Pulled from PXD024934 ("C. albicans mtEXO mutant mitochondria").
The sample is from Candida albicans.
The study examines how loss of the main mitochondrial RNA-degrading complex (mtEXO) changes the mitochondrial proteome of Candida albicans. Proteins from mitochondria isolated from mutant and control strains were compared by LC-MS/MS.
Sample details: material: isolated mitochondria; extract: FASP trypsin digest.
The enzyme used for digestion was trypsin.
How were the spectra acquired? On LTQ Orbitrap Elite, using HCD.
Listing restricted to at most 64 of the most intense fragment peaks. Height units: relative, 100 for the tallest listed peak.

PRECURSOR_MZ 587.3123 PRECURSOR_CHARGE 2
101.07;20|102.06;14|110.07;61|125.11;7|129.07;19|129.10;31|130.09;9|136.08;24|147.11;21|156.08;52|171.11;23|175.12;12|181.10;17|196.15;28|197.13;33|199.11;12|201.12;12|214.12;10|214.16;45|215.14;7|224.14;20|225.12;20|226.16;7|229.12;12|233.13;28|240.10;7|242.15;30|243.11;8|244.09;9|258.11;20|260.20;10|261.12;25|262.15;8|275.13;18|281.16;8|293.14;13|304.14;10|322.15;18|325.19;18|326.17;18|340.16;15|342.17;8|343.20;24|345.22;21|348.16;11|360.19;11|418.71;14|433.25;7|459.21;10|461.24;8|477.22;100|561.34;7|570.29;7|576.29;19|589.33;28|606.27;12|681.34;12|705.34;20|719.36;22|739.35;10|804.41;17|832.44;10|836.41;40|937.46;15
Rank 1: VNQISEQDLK [90%]
Modifications: none; Formula: C49H84N14O19; Theoretical neutral mass: 1172.6037 Da; Mass error: +5.4 ppm; Matched intensity: 12%; Bonds covered: 5 of 9; Organism: Candida albicans; Neutral mass: 1172.610 Da
Fragment assignments: immonium Q = 101.07, immonium E = 102.06, y1-H2O = 129.10, y1-NH3 = 130.09, y1 = 147.11, b2 = 214.12, y2 = 260.20, y6 = 719.36, y7 = 832.44